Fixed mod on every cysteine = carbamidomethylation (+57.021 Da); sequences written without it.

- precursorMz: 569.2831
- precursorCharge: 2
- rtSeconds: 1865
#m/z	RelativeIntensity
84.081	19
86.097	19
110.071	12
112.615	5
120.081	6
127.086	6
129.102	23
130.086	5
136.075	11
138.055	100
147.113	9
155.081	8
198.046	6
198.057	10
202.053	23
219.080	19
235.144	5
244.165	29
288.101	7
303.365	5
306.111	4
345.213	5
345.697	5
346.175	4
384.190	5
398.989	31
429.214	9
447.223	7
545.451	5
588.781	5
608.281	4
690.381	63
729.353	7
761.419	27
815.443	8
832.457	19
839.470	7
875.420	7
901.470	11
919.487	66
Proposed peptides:
* AM(+15.99)SAAPTFTPK (0.99)
Molecular formula: C50H80N12O16S
Calculated mass: 1136.5536 Da
Explained intensity: 55%
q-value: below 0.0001
Observed mass: 1136.552 Da
Order taken from the database: A1-M2, P6-F8
Marked peaks: 919.49 is y9; 690.38 is y6; 244.17 is y2; 761.42 is y7; 129.10 is y1-H2O; 219.08 is b2; 84.08 is imm(K-NH3); 832.46 is y8; 901.47 is y9-H2O; 147.11 is y1; 155.08 is b2-CH4SO; 447.22 is internal PTFT; 729.35 is b8-CH4SO; 288.10 is b3-H2O; 120.08 is imm(F); 384.19 is b5-CH4SO; 130.09 is y1-NH3; 345.70 is y6^2+; 345.21 is y3; 346.18 is internal PTF; 306.11 is b3

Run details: Organism(s): Schistosoma mansoni. Reanalysis of shotgun proteomics data from dissected esophageal fragments of adult Schistosoma mansoni worms, aimed at characterising esophageal gland proteins (such as MEG proteins) as potential vaccine antigens. The original design compared esophageal fragments with the posterior male body as a reference proteome. Dissected worm fragments were sonicated, denatured with RapiGest, reduced, alkylated and trypsin-digested; 700 ng of peptides per run were separated over a 90 min gradient on a Q Exactive HF in positive mode with Top16 DDA. The sample: material: esophageal fragment of adult worm; time: adult, 45 days after mouse infection. The protease here was trypsin. What were the spectra measured on? Q Exactive HF.